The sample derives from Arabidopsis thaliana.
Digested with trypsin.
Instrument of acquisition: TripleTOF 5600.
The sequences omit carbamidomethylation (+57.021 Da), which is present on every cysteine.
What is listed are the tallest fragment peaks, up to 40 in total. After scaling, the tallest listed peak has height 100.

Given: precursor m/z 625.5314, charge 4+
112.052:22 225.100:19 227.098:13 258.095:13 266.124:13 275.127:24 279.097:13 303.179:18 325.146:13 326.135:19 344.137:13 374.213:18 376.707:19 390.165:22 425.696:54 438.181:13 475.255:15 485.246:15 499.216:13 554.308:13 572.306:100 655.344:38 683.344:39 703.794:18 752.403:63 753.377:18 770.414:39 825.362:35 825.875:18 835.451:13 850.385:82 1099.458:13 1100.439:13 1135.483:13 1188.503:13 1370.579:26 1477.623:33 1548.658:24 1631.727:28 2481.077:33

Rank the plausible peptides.
HSHHHHSSSTPSSAATPT(ph)PTAGAR (confident, 98%)

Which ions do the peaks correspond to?
225.100 b2+ | 275.127 HH internal | 303.179 y3+ | 374.213 y4+ | 376.707 y8-H3PO4++ | 425.696 y8++ | 475.255 y5+ | 499.216 b4+ | 554.308 y6-H2O+ | 572.306 y6+ | 655.344 y7-H3PO4+ | 703.794 b13++ | 752.403 y8-H3PO4+ | 825.362 b16++ | 850.385 y8+ | 1135.483 b10+ | 1477.623 b14+ | 1548.658 b15+ | 1631.727 b16-H2O+